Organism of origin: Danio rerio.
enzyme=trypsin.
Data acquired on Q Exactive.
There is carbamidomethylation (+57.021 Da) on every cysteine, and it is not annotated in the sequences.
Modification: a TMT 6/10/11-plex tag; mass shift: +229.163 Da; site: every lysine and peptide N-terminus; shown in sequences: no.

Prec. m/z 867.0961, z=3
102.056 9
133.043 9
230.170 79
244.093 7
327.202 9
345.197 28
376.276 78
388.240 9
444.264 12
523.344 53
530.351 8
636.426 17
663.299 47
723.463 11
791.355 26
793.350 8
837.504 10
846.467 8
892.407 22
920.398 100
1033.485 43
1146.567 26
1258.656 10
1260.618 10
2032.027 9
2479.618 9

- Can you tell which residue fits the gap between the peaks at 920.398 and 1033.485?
  With a residue mass of 113.084, leucine or isoleucine (L/I) matches the gap of 113.087.

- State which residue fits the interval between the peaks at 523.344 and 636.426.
  The distance between the peaks is 113.082, which fits the residue mass of leucine or isoleucine (L/I), 113.084.

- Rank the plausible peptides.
  - GTCDQELINVCNENSLFK, 0.99

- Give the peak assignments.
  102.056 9 immonium E
133.043 9 immonium C(cam)
230.170 79 tag ion
244.093 7 int(DQ)
327.202 9 int(INV)
345.197 28 none
376.276 78 y1
388.240 9 b2
444.264 12 none
523.344 53 y2
530.351 8 none
636.426 17 y3
663.299 47 b4
723.463 11 y4
791.355 26 b5
793.350 8 none
837.504 10 y5
846.467 8 none
892.407 22 a6
920.398 100 b6
1033.485 43 b7
1146.567 26 b8
1258.656 10 none
1260.618 10 b9
2032.027 9 none
2479.618 9 none

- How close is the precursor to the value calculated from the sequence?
  Computed m/z 867.1014, giving -6.1 ppm error.

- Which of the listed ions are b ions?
  b2, b4, b5, b6, b7, b8 and b9.

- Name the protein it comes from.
  Clathrin heavy chain (cltca, A0A286YAZ4), residues 928 to 945.